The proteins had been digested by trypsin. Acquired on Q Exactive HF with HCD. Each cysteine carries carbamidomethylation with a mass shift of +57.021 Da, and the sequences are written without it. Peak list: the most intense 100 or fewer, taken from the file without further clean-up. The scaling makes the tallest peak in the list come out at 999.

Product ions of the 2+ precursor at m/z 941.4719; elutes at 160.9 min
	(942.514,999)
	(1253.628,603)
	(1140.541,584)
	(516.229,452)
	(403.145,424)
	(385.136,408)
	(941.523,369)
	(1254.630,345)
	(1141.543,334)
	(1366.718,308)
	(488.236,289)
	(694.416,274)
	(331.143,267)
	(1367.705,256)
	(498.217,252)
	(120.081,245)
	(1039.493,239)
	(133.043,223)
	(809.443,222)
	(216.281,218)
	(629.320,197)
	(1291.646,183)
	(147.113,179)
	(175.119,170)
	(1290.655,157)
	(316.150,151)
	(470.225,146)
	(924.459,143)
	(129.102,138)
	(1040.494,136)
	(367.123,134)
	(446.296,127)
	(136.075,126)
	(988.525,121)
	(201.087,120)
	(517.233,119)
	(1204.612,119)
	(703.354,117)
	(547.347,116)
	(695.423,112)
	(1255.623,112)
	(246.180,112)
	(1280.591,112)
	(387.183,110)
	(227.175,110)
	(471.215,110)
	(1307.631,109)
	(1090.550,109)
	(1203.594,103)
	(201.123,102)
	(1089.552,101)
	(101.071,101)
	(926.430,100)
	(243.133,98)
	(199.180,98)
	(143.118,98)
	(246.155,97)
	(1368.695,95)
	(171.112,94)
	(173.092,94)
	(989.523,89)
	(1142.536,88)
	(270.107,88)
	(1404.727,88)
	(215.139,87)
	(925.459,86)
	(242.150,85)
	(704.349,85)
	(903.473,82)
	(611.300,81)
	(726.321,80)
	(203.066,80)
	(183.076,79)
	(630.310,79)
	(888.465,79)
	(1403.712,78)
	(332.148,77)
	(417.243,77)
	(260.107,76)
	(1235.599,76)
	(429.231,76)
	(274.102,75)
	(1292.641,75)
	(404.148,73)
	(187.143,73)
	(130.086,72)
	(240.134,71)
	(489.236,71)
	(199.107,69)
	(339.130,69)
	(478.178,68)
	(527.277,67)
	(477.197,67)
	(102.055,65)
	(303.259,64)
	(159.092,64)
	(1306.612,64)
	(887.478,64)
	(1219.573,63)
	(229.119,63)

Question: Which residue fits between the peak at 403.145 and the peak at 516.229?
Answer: A residue mass of 113.084, that of leucine or isoleucine (L/I), matches the observed gap of 113.084.

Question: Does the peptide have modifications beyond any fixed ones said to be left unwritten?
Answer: Yes. Modification list: deamidation on N11.

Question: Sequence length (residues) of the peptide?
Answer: 17 residues long.

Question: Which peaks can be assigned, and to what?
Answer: 147.11: y1 +K, 246.18: y2 +V, 446.30: y4 +SI, 547.35: y5 +T, 694.42: y6 +F, 809.44: y7 +N(+0.98), 924.46: y8 +D, 1039.49: y9 +D, 1140.54: y10 +T, 1253.63: y11 +L, 1366.72: y12 +I, 201.09: b2 +EA, 403.15: b4 +SD, 516.23: b5 +I, 629.32: b6 +I, 129.10: y1-H2O, 130.09: y1-NH3, 1235.60: y11-H2O, 183.08: b2-H2O, 270.11: b3-H2O, 385.14: b4-H2O, 498.22: b5-H2O, 611.30: b6-H2O, 102.06: a1, 173.09: a2, 488.24: a5, 187.14: internal LT-CO, 199.18: internal II-CO, 201.12: internal SI, 203.07: internal SD, 215.14: internal LT, 227.18: internal II, 229.12: internal DI, 274.10: internal ASD, 316.15: internal SDI, 429.23: internal SDII, 120.08: Imm-F, 404.15: b4 M+1, 489.24: a5 M+1, 517.23: b5 M+1, 695.42: y6 M+1, 925.46: y8 M+1, 1040.49: y9 M+1, 1141.54: y10 M+1, 1254.63: y11 M+1, 1255.62: y11 M+2

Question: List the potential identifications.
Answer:
1. EASDIILTDDN(+0.98)FTSIVK (prob. 0.99)